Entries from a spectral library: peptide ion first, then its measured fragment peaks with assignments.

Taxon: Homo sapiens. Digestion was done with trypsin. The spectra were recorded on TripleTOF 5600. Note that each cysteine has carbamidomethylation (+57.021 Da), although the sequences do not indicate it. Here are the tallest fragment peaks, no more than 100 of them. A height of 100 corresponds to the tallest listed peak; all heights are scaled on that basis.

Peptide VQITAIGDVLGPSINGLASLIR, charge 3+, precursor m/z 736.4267
86.093 32
175.114 15
211.105 11 b2-NH3
224.097 16
228.134 35 b2
268.163 10 LGP internal
341.219 16 b3
353.214 10
357.208 18
382.202 14
412.233 15
425.238 10 b4-NH3
442.257 16
488.302 11
488.329 17 y4
495.296 19 b5-H2O
509.321 13
510.280 12
511.275 13
513.299 32 b5
527.314 13
559.365 27 y5
570.832 20 y11^2+
571.309 14
599.845 12
626.392 16 b6
655.893 15 y13^2+
670.382 11
672.438 19 y6
672.460 10
683.399 10 b7
711.411 12
729.446 55
729.476 32
766.401 10
780.413 13 b8-H2O
798.435 16 b8
798.470 11
799.458 13
826.476 29 y8-NH3
843.480 45
843.510 72 y8
844.535 13
879.521 11
897.494 17 b9
897.547 14
956.568 16
956.602 46 y9
966.581 12
1026.609 10 y10-NH3
1043.608 34 y10
1043.651 32
1067.580 11
1123.646 20 y11-NH3
1140.617 11
1140.677 80 y11
1140.732 13
1141.711 22
1179.677 29 y12-H2O
1197.628 12
1197.664 33
1197.684 44 y12
1197.711 100
1310.770 17 y13
1311.795 19
ID confidence: 0.99

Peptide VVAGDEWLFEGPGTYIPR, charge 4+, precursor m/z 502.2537
86.098 34 L/I immonium
102.054 13 E immonium
120.079 55 F immonium
130.063 22
132.081 16
136.070 12
159.089 49 W immonium
171.148 33 a2
175.117 12 y1
199.148 25
233.163 22
237.126 12
244.091 16 AGD internal
245.072 13 DE internal
249.124 38
255.146 31 y2-NH3
256.137 12
261.170 15
272.159 25
272.173 100 y2
277.119 27
302.107 11
345.151 10
373.135 18
385.256 46 y3
393.226 21 y7-H2O^2+
402.210 15
406.166 11
412.214 13
415.190 12
421.728 23 y8-H2O^2+
431.159 12
454.197 11
477.241 12
488.202 11
541.227 14
543.263 12
548.294 10
548.320 28 y4
548.341 18
549.304 16
549.333 24
559.213 10
571.261 29 b6
571.285 26
649.355 16 y5
650.339 11
658.269 12
672.318 12
684.346 11
688.403 15
706.392 43 y6
757.333 18 b7
758.358 15
771.366 12
785.407 15 y7-H2O
803.431 27 y7
842.447 27 y8-H2O
843.467 25
860.450 48 y8
860.481 19
870.425 17 b8
971.512 18 y9-H2O
972.480 12 y9-NH3
989.489 27 y9
ID confidence: 0.99